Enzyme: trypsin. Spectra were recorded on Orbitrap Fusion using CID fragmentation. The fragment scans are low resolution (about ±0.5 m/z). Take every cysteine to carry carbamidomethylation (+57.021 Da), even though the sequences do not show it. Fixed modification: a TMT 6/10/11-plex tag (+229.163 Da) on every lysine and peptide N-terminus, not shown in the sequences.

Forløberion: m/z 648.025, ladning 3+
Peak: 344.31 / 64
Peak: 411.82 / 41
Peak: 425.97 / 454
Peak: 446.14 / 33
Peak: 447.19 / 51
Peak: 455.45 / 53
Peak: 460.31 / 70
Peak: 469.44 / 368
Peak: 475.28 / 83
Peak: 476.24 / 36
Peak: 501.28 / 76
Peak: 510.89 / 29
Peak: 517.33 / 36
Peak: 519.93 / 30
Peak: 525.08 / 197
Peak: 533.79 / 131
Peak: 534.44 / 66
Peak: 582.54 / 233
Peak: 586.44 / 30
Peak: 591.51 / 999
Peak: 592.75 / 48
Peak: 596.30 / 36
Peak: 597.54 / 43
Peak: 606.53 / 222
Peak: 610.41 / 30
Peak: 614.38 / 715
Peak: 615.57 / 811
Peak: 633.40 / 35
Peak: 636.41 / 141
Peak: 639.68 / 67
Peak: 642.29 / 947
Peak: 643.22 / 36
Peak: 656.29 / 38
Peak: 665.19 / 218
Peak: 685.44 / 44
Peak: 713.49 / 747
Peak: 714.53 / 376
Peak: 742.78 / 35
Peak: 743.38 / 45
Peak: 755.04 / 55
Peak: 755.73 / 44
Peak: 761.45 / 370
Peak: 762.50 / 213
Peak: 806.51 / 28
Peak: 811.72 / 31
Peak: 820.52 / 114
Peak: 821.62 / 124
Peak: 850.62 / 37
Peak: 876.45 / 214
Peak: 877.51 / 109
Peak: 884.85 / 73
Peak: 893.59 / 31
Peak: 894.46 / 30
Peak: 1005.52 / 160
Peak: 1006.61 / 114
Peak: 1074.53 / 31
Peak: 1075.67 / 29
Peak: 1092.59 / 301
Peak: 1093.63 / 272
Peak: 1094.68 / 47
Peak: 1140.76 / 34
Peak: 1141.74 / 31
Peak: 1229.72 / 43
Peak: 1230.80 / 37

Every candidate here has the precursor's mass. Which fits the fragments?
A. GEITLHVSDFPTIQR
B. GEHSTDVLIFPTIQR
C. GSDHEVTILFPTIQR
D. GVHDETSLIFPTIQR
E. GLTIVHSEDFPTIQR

Answer: E, GLTIVHSEDFPTIQR. Tally of matched b and y ions: 11 for A, 9 for B, 10 for C, 10 for D and 18 for E.

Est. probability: 99%
What each peak is: 425.97 b6^2, 460.31 b7-H2O^2, 469.44 b7^2, 501.28 b3, 517.33 y4, 525.08 b8-H2O^2, 533.79 b8^2, 582.54 b9-H2O^2, 586.44 a4, 591.51 b9^2, 606.53 y10-H2O^2, 614.38 y5 or b4, 615.57 y10^2, 642.29 prec-H2O^3, 665.19 y11^2 or b10^2, 713.49 b5 or b11^2, 761.45 y6, 762.50 y6 13C, 820.52 b13^2, 850.62 b6, 876.45 y7, 877.51 y7 13C, 1005.52 y8, 1006.61 y8 13C, 1074.53 y9-H2O, 1092.59 y9, 1229.72 y10, 1230.80 y10 13C